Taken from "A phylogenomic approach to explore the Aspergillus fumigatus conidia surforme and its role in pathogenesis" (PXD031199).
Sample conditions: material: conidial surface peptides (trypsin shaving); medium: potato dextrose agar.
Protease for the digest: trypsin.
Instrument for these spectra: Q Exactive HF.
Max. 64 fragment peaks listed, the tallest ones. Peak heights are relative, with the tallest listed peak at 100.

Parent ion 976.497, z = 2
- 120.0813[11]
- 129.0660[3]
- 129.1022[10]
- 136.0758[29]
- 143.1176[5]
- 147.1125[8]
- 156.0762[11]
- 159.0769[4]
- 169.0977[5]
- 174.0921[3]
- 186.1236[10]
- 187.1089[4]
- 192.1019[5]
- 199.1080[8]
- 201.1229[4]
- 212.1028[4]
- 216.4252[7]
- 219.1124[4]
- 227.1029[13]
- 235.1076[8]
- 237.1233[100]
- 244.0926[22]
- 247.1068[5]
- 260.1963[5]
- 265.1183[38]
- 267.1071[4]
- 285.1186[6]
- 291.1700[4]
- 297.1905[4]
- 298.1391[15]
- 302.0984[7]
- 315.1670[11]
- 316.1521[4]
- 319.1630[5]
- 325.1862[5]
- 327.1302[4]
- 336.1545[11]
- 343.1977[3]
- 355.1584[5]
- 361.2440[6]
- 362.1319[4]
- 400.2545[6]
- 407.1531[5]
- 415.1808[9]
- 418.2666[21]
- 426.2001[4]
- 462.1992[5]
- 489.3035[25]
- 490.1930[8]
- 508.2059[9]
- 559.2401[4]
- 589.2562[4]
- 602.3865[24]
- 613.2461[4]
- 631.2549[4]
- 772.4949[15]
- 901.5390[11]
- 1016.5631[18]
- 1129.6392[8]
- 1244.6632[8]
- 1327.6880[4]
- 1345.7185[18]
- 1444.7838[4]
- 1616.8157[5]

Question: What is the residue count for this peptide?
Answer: The peptide is 19 residues long.

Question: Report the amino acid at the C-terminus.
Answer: Lysine, symbol K.

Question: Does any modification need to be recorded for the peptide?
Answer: Negative.

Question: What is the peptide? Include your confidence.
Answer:
* TYAGDVTDIDEGILAGTLK [high, 99%]

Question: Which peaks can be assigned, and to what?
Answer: y1 +K at 147.1125 | y2 +L at 260.1963 | y3 +T at 361.2440 | y4 +G at 418.2666 | y5 +A at 489.3035 | y6 +L at 602.3865 | y8 +GI at 772.4949 | y9 +E at 901.5390 | y10 +D at 1016.5631 | y11 +I at 1129.6392 | y12 +D at 1244.6632 | y13 +T at 1345.7185 | y14 +V at 1444.7838 | y16 +GD at 1616.8157 | b2 +TY at 265.1183 | b3 +A at 336.1545 | b5 +GD at 508.2059 | y1-H2O at 129.1022 | y4-H2O at 400.2545 | y13-H2O at 1327.6880 | b2-H2O at 247.1068 | b5-H2O at 490.1930 | b6-H2O at 589.2562 | a2 at 237.1233 | internal AG at 129.0660 | internal GT at 159.0769 | internal VT at 201.1229 | internal YA at 235.1076 | internal AGD at 244.0926 | internal DVT-H2O at 298.1391 | internal DEG at 302.0984 | internal DVT at 316.1521 | internal LAGT at 343.1977 | internal YAGD at 407.1531 | internal IDEG at 415.1808 | Imm-Y at 136.0758